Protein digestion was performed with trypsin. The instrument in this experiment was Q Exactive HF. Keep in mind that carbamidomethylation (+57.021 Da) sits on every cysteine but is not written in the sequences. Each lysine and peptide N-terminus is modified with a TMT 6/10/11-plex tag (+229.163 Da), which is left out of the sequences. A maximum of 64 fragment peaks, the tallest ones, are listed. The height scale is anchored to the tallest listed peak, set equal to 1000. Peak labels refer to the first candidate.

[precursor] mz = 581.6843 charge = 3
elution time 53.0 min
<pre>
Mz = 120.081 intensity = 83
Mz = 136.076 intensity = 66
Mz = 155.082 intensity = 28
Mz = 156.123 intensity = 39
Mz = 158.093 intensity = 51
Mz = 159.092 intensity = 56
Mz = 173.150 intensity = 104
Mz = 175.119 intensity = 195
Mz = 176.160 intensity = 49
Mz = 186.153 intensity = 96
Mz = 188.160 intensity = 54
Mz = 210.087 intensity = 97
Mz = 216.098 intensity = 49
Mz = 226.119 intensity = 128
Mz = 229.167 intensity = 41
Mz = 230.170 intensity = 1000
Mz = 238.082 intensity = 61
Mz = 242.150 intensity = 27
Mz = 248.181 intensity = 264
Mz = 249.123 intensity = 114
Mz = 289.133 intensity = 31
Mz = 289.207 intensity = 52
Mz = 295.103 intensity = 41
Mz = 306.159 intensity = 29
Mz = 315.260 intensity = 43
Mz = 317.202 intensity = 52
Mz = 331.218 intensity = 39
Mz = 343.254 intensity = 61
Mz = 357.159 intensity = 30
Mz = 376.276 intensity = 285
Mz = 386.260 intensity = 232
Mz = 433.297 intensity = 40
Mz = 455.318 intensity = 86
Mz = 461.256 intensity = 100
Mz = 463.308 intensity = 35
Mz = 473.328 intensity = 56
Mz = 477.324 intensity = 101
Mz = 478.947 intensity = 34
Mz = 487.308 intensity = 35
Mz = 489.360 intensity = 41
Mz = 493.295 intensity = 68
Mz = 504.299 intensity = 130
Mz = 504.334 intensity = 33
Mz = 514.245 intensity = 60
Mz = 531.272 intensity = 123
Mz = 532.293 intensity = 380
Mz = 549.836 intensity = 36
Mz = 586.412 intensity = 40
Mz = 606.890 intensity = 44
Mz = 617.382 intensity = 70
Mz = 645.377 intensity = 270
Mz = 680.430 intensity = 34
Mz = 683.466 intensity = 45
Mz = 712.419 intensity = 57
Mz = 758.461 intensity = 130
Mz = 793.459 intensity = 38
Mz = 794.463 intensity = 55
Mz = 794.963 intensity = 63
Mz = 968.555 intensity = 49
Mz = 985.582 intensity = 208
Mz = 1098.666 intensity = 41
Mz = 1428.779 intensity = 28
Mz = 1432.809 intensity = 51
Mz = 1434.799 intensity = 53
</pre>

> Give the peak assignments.
- y(1)-NH3, 158.093
- y(1), 175.119
- SGA internal, 216.098
- cleaved tag, 230.170
- GAL internal, 242.150
- y(2)-NH3, 289.133
- a(1), 289.207
- y(2), 306.159
- b(1), 317.202
- PQM internal, 357.159
- b(3), 461.256
- y(6)^2, 493.295
- a(4), 504.299
- y(4)-NH3, 514.245
- y(4), 531.272
- b(4), 532.293
- y(7)^2, 549.836
- b(8)^2, 606.890
- a(5), 617.382
- b(5), 645.377
- PKPQ internal, 680.430
- b(6), 758.461
- y(6)-NH3, 968.555
- y(6), 985.582
- y(7), 1098.666

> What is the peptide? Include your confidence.
SSGALLPKPQMR, probability 99%

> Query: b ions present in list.
b1, b3, b4, b5, b6 and b8.

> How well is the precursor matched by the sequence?
Theoretical m/z = 581.6832, thus error = +1.8 ppm.